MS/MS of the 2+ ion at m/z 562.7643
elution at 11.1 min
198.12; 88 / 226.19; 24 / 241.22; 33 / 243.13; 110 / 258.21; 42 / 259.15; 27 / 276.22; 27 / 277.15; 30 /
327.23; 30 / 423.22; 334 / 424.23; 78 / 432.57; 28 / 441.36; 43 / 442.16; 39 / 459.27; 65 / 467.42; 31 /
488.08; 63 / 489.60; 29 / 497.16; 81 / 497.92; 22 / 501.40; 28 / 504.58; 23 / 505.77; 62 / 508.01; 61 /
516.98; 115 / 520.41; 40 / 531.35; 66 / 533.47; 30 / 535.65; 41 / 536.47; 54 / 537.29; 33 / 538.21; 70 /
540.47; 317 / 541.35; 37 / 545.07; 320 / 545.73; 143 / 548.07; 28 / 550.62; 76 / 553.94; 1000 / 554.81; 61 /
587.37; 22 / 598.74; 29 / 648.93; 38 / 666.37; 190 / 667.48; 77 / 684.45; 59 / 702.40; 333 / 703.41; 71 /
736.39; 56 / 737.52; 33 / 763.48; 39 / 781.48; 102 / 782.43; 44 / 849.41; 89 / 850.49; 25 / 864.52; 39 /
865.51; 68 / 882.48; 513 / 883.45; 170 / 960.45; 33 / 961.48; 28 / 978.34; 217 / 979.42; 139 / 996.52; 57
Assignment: [+57.0215]-GQTDKDFEK [0.80]
Neutral mass: 1123.514 Da
What each peak is:
553.94  p-H2O^2+
882.48  y7
423.22  y3
702.40  b6
978.34  b8
666.37  y5
883.45  y7 isotope
979.42  b8 isotope
243.13  b2
781.48  y6
849.41  b7
424.23  y3 isotope
667.48  y5 isotope
703.41  b6 isotope
538.21  y4
865.51  y7-NH3
459.27  b4
505.77  y8^2+
782.43  y6 isotope
258.21  y2-H2O
864.52  y7-H2O
763.48  y6-H2O
960.45  b8-H2O
327.23  b3-NH3
276.22  y2
850.49  b7 isotope
226.19  b2-NH3
587.37  b5

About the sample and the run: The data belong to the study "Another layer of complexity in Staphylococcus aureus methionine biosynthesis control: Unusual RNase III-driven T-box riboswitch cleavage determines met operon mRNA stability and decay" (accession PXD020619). Sample origin: Staphylococcus aureus subsp. aureus str. Newman. Conditions of this sample: strain: Newman; material: cells; medium: chemically defined medium without methionine; treatment: methionine addition after methionine deprivation; dose: 10 mM methionine; time: 240 min after methionine addition; method: Orbitrap Elite, label-free. Protein cleavage by trypsin. Fragmentation was carried out by CID. Fragment tolerance: 0.5 m/z.